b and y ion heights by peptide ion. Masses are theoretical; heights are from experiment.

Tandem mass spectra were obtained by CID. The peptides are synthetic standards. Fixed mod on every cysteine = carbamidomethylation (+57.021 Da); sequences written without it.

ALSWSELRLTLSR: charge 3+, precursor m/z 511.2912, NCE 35
185.128 <5> [b2]
272.160 <2> [b3]
375.235 <1> [y3]
429.780 <5> [y7++]
472.253 <3> [b8++]
476.283 <2> [y4]
494.301 <3> [y8++]
537.817 <13> [y9++]
579.319 <2> [b10++]
589.367 <2> [y5]
630.857 <11> [y10++]
674.314 <100> [b6]

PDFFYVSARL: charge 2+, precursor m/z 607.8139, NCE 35
213.087 <18> [b2]
288.203 <4> [y2]
359.240 <10> [y3]
360.155 <30> [b3]
446.272 <56> [y4]
501.774 <4> [y8++]
507.224 <25> [b4]
542.267 <60> [b9++]
545.341 <66> [y5]
559.287 <1> [y9++]
670.287 <25> [b5]
708.404 <100> [y6]
769.356 <23> [b6]
855.472 <45> [y7]
856.388 <23> [b7]
927.425 <2> [b8]
1002.541 <46> [y8]
1117.568 <10> [y9]

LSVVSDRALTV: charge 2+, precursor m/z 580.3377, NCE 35
201.123 <5> [b2]
219.134 <34> [y2]
300.192 <5> [b3]
332.218 <3> [y3]
381.211 <2> [y7++]
399.260 <10> [b4]
403.255 <1> [y4]
414.732 <1> [b8++]
471.274 <10> [b9++]
480.280 <7> [y9++]
486.292 <3> [b5]
521.798 <72> [b10++]
523.796 <1> [y10++]
559.356 <3> [y5]
601.319 <1> [b6]
674.383 <11> [y6]
757.420 <7> [b7]
761.415 <45> [y7]
828.457 <15> [b8]
860.484 <25> [y8]
941.541 <100> [b9]
959.552 <10> [y9]
1042.589 <7> [b10]
1046.584 <2> [y10]

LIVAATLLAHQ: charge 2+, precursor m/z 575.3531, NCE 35
227.175 <30> [b2]
284.135 <29> [y2]
326.244 <14> [b3]
341.698 <3> [y6++]
355.172 <53> [y3]
377.216 <2> [y7++]
397.281 <12> [b4]
462.269 <26> [y9++]
468.257 <100> [y4]
502.319 <29> [b10++]
518.811 <6> [y10++]
569.366 <2> [b6]
581.341 <11> [y5]
682.388 <91> [y6]
753.425 <46> [y7]
795.534 <50> [b8]
824.462 <49> [y8]
866.571 <36> [b9]
923.531 <97> [y9]
1003.630 <86> [b10]
1036.615 <2> [y10]

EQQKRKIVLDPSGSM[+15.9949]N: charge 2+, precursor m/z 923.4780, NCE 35
511.182 <1> [y5]
608.234 <59> [y6]
723.261 <8> [y7]
740.418 <1> [b13++]
783.934 <1> [b14++]
794.927 <1> [y14++]
798.458 <3> [b6]
836.345 <4> [y8]
857.451 <9> [b15++]
858.957 <12> [y15++]
911.542 <3> [b7]
1010.611 <9> [b8]
1048.498 <1> [y10]
1123.695 <14> [b9]
1176.593 <1> [y11]
1238.722 <100> [b10]
1332.694 <1> [y12]

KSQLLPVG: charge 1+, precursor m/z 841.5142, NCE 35
272.160 <2> [y3]
344.193 <2> [b3]
385.245 <2> [y4]
457.277 <4> [b4]
570.361 <100> [b5]
667.414 <3> [b6]
766.482 <18> [b7]

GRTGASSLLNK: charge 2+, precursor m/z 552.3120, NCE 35
214.130 <3> [b2]
261.156 <31> [y2]
315.178 <2> [b3]
365.696 <3> [b8++]
372.199 <1> [b4]
374.240 <12> [y3]
422.238 <3> [b9++]
443.236 <19> [b5]
445.751 <2> [y9++]
487.324 <5> [y4]
523.801 <1> [y10++]
530.268 <17> [b6]
574.356 <3> [y5]
617.300 <11> [b7]
661.388 <5> [y6]
730.384 <56> [b8]
732.425 <3> [y7]
789.446 <4> [y8]
843.468 <100> [b9]
890.494 <10> [y9]
957.511 <36> [b10]

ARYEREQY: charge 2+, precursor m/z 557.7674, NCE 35
182.081 <12> [y1]
228.146 <24> [b2]
338.680 <24> [b5++]
391.209 <12> [b3]
403.201 <76> [b6++]
444.198 <12> [y6++]
467.230 <100> [b7++]
520.251 <76> [b4]
522.249 <18> [y7++]
595.283 <59> [y4]
676.353 <12> [b5]
724.326 <24> [y5]
805.395 <6> [b6]
887.389 <82> [y6]

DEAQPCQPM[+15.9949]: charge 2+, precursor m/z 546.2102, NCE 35
245.077 <13> [b2]
263.106 <9> [y2]
316.114 <13> [b3]
391.165 <2> [y3]
444.173 <57> [b4]
648.248 <100> [y5]
701.256 <3> [b6]
776.307 <2> [y6]
829.315 <13> [b7]